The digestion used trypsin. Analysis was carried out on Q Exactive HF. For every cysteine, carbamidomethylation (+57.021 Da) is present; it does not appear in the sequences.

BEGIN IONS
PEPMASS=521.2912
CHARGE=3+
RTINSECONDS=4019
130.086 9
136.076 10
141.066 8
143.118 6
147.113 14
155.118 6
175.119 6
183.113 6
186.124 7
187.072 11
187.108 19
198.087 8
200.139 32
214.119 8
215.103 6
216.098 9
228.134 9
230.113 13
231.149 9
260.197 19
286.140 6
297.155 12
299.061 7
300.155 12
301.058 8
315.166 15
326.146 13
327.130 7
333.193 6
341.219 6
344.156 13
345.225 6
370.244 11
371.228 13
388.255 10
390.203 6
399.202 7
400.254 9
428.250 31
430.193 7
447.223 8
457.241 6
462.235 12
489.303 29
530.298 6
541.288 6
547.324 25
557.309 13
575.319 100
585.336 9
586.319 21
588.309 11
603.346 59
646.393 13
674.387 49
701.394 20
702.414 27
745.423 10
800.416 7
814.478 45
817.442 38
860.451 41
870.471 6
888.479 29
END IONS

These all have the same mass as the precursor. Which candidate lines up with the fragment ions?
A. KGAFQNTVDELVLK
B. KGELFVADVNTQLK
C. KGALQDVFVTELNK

Answer B: KGELFVADVNTQLK.

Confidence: 0.99
Peak annotations: y1 = 147.113, y2 = 260.197, y3 = 388.255, y4 = 489.303, y5 = 603.346, y6 = 702.414, y7 = 817.442, y8 = 888.479, b2 = 186.124, b3 = 315.166, b4 = 428.250, b5 = 575.319, b6 = 674.387, b7 = 745.423, b8 = 860.451, y1-NH3 = 130.086, y3-H2O = 370.244, y3-NH3 = 371.228, y5-H2O = 585.336, y5-NH3 = 586.319, y7-NH3 = 800.416, y8-H2O = 870.471, b3-H2O = 297.155, b5-H2O = 557.309, a4 = 400.254, a5 = 547.324, a6 = 646.393, int(GE) = 187.072, int(DV-CO) = 187.108, int(NT-H2O) = 198.087, int(VN) = 214.119, int(DV) = 215.103, int(NT) = 216.098, int(TQ) = 230.113, int(VAD) = 286.140, int(GEL) = 300.155, int(NTQ-H2O) = 326.146, int(NTQ) = 344.156, int(ELF) = 390.203, int(DVNT) = 430.193, int(GELF) = 447.223, int(NTQL) = 457.241